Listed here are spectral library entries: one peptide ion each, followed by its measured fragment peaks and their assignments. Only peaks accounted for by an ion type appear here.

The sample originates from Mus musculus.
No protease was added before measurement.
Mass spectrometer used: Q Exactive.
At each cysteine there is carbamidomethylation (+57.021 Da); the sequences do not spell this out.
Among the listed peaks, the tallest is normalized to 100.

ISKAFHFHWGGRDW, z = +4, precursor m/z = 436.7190
110.071=51 imm. H
120.081=87 imm. F
159.091=38 imm. W
173.128=20 a2
183.112=5 b2-18
201.122=22 b2
257.138=9 internal-FH-28
265.158=8 b5-18^2
285.133=15 internal-FH
324.143=4 internal-HW
356.170=17 internal-AFH
457.203=6 y7^2
503.239=4 internal-AFHF
515.246=4 y12^3
590.264=50 y5
759.314=9 y6-17
776.340=49 y6
913.400=29 y7
1197.515=25 y9
1344.593=18 y10
1415.627=100 y11
1630.754=76 y13
Confidence in the match: 99%

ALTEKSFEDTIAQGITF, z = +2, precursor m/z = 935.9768
101.070=27 imm. Q
102.055=19 imm. E
120.081=80 imm. F
157.134=14 a2
166.086=13 y1
185.128=17 b2
249.123=10 y2-18
254.150=7 internal-GIT-18
257.124=23 internal-AQG
267.133=58 y2
272.160=15 internal-GIT
299.172=12 internal-QGI
370.209=8 internal-IAQG
397.209=7 b4-18
565.296=6 y5
636.327=8 y6
777.404=7 b7
906.452=20 b8
1021.481=12 b9
1122.534=50 b10
1217.594=25 b11-18
1235.611=19 b11
1288.642=10 b12-18
1473.713=19 b14-18
1491.726=100 b14
Confidence in the match: 99%

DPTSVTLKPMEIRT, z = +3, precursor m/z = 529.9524
102.055=6 y1-18
159.112=4 internal-SV-28
171.112=3 internal-PT-28
173.128=3 internal-VT-28
185.091=23 a2
187.108=3 internal-SV
187.143=6 internal-TL-28
189.087=3 internal-TS
195.075=4 b2-18
197.128=3 internal-TL-18
199.107=3 internal-PT
201.123=5 internal-VT
213.086=10 b2
215.138=9 internal-TL
226.154=2 internal-KP
242.185=6 internal-LK
243.133=1 internal-EI
270.143=5 internal-TSV-18
288.155=4 internal-TSV
296.122=4 b3-18
314.134=5 b3
383.154=3 b4-18
389.249=8 y3
429.230=3 y7-17^2
482.222=2 b5-18
494.285=2 y8^2
518.290=6 y4
523.941=2 precursor-18^3
628.854=1 y11-18^2
649.326=6 y5
746.382=100 y6
874.476=32 y7
987.551=3 y8
1088.603=30 y9
1187.672=23 y10
1274.706=39 y11
1375.756=39 y12
1472.798=14 y13
Confidence in the match: 99%

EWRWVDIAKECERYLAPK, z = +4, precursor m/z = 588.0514
129.102=30 y1-18
136.075=14 imm. Y
147.112=4 y1
159.091=6 imm. W
226.154=5 y2-18
244.165=11 y2
583.285=4 y9^2
679.003=2 b15^3
739.394=6 y12^2
872.400=18 b6
985.480=3 b7
1293.659=15 y10
1364.695=25 y11
1477.779=15 y12
2106.005=11 b16
2220.135=9 y17
2349.164=100 precursor
Confidence in the match: 99%